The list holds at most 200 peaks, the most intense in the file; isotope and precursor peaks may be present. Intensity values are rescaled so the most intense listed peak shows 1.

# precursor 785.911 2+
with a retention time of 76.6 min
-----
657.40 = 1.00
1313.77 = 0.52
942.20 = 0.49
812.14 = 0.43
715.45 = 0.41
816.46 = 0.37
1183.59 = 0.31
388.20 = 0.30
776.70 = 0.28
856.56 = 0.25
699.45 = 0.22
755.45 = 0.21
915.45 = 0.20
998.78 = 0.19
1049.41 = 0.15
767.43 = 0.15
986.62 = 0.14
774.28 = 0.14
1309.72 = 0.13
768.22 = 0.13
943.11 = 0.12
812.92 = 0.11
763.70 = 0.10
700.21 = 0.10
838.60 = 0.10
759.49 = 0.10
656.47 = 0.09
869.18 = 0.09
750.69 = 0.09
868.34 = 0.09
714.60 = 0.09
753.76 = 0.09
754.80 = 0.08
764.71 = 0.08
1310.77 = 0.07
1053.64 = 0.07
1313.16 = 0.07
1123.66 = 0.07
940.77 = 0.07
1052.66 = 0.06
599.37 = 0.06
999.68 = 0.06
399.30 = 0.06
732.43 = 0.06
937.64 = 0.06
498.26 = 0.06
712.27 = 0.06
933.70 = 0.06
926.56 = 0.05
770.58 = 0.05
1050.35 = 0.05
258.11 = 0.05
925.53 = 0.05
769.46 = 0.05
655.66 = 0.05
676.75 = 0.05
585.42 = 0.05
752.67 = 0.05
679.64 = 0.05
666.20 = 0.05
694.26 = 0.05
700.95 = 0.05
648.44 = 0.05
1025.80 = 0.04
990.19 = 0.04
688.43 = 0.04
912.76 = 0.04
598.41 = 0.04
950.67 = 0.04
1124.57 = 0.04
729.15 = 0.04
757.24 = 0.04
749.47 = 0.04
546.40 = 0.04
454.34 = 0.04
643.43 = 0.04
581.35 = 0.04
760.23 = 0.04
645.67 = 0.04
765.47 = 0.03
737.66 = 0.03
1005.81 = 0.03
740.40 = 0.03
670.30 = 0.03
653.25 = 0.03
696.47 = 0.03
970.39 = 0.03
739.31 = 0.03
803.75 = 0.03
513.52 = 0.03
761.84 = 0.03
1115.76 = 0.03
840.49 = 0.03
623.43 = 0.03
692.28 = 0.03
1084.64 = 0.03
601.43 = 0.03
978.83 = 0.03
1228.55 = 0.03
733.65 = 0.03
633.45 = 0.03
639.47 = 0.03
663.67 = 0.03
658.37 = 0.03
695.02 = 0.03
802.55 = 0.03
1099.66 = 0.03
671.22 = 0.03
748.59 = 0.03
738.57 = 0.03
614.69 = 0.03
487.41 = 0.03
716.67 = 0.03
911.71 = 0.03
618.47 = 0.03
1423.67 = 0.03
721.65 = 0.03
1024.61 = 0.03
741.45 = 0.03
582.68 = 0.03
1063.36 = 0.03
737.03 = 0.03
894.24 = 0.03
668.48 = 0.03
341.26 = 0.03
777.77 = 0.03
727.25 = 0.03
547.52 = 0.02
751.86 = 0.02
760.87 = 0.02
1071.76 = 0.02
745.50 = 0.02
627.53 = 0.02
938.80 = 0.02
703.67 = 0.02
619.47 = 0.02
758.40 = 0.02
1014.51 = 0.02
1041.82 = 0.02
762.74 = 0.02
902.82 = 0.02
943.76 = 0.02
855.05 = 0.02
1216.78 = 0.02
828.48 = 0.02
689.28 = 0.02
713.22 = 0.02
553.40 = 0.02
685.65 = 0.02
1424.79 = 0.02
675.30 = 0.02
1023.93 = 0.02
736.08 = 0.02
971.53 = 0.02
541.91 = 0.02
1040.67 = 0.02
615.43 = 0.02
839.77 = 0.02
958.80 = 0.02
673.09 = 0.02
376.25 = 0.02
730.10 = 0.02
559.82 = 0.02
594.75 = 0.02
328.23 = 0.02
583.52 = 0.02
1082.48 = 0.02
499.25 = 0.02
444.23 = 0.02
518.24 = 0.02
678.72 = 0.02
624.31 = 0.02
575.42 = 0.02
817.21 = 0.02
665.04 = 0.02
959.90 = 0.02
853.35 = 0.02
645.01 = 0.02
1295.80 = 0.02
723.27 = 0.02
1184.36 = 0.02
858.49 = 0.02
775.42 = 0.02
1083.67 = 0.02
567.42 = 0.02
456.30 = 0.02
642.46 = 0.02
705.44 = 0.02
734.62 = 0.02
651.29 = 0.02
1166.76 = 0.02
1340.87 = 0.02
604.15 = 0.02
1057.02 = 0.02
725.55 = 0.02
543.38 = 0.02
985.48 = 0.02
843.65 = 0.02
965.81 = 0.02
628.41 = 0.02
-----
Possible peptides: {"[Carbamidomethyl]-ISPTEAVTPMVPSGK": "70%"}
Observed mass: 1569.807 Da
Peaks accounted for: [(258.11, "b2"), (388.20, "y4"), (456.30, "b4"), (487.41, "y5"), (585.42, "b5"), (618.47, "y6"), (656.47, "b6"), (657.40, "y13^2+"), (715.45, "y7"), (755.45, "b7"), (816.46, "y8"), (838.60, "b8-H2O"), (839.77, "b8-H2O isotope"), (856.56, "b8"), (915.45, "y9"), (986.62, "y10"), (1084.64, "b10"), (1183.59, "b11"), (1313.77, "y13")]

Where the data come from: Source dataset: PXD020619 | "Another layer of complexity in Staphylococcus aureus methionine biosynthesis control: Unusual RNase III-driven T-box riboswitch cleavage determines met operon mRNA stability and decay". Source species: Staphylococcus aureus subsp. aureus str. Newman. Sample details: strain: Newman; material: cells; medium: chemically defined medium without methionine; treatment: methionine addition after methionine deprivation; dose: 10 mM methionine; time: 60 min after methionine addition; method: Orbitrap Elite, label-free. Proteolysis: trypsin. These are CID spectra. Fragment tolerance: 0.5 m/z.